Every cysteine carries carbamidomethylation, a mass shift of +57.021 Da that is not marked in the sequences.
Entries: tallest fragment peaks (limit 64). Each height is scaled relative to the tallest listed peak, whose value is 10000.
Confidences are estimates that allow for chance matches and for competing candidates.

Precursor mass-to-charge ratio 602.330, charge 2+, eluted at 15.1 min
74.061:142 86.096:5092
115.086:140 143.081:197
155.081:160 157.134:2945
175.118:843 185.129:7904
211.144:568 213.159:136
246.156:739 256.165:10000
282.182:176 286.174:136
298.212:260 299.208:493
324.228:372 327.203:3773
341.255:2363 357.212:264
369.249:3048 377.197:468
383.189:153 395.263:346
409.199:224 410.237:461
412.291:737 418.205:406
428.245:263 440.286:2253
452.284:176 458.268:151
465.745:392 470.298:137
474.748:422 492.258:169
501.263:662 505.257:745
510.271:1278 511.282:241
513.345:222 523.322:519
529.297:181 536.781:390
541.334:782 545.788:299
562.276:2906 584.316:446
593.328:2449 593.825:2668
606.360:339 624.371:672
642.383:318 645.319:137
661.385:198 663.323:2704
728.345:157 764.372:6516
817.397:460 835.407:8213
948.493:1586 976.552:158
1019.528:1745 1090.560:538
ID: IAALATTGQMAR
Certainty: 0.99
Lower-ranked matches: none found
Mods: none | Formula: C50H90N16O16S | Residues whose order the peaks leave open: none
Fragment assignments: 74.061 [imm T] | 86.096 [imm L/I] | 115.086 [AA-28 internal] | 143.081 [AA internal] | 157.134 [a2] | 175.118 [y1] | 185.129 [b2] | 246.156 [y2] | 256.165 [b3] | 286.174 [LAT internal] | 327.203 [AALA internal] | 341.255 [a4] | 357.212 [ALAT internal] | 369.249 [b4] | 377.197 [y3] | 409.199 [y8-18^2+] | 412.291 [a5] | 418.205 [y8^2+] | 440.286 [b5] | 465.745 [y9-18^2+] | 474.748 [y9^2+] | 501.263 [y10-18^2+] | 505.257 [y4] | 510.271 [y10^2+] | 523.322 [b6-18] | 536.781 [y11-18^2+] | 541.334 [b6] | 545.788 [y11^2+] | 562.276 [y5] | 593.328 [p-18^2+] | 593.825 [p-18^2+ isotope] | 624.371 [b7-18] | 642.383 [b7] | 645.319 [y6-18] | 663.323 [y6] | 764.372 [y7] | 817.397 [y8-18] | 835.407 [y8] | 948.493 [y9] | 1019.528 [y10] | 1090.560 [y11]

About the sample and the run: The enzyme used for digestion was trypsin. Ions fragmented via CID.